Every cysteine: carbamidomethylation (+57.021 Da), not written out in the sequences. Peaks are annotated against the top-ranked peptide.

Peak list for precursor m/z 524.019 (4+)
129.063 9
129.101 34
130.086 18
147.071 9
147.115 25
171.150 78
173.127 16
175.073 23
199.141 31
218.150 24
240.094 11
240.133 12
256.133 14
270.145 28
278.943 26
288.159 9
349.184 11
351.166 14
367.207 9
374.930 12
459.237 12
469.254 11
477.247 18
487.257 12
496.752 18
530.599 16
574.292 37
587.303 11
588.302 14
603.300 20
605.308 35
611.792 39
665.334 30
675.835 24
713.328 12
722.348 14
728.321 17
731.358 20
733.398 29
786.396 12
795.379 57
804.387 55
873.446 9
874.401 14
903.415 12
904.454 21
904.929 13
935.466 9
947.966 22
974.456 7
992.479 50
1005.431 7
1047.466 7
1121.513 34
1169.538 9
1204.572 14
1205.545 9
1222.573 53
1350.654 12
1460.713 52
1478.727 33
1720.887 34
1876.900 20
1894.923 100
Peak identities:
| m/z | ion |
|---|---|
| 147.115 | y1 +K |
| 218.150 | y2 +A |
| 349.184 | y3 +M |
| 477.247 | y4 +Q |
| 605.308 | y5 +Q |
| 733.398 | y6 +K |
| 367.207 | y6^2 |
| 935.466 | y8 +SD |
| 992.479 | y9 +G |
| 496.752 | y9^2 |
| 1121.513 | y10 +E |
| 1222.573 | y11 +T |
| 611.792 | y11^2 |
| 1350.654 | y12 +K |
| 675.835 | y12^2 |
| 1478.727 | y13 +Q |
| 804.387 | y14^2 +E |
| 1720.887 | y15 +I |
| 574.292 | y15^3 |
| 904.454 | y16^2 +S |
| 603.300 | y16^3 |
| 1894.923 | y17 +S |
| 947.966 | y17^2 |
| 665.334 | y18^3 +V |
| 199.141 | b2 +VV |
| 129.101 | y1-H2O |
| 130.086 | y1-NH3 |
| 459.237 | y8-H2O^2 |
| 974.456 | y9-H2O |
| 1204.572 | y11-H2O |
| 1205.545 | y11-NH3 |
| 1460.713 | y13-H2O |
| 731.358 | y13-NH3^2 |
| 795.379 | y14-H2O^2 |
| 1876.900 | y17-H2O |
| 171.150 | a2 |
| 175.073 | internal SS |
Ranking:
1) VVSSIEQKTEGSDKQQMAK [99%]
Mods: none | Calculated mass: 2092.0470 Da | Precursor neutral mass: 2092.047 Da

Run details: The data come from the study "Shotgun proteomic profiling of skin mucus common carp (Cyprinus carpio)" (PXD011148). The sample originates from Cyprinus carpio. Experimental condition: material: skin mucus; treatment: non-exposed control; group: non-exposed control. Enzymatic digestion was performed using trypsin. The spectra were recorded on TripleTOF 5600.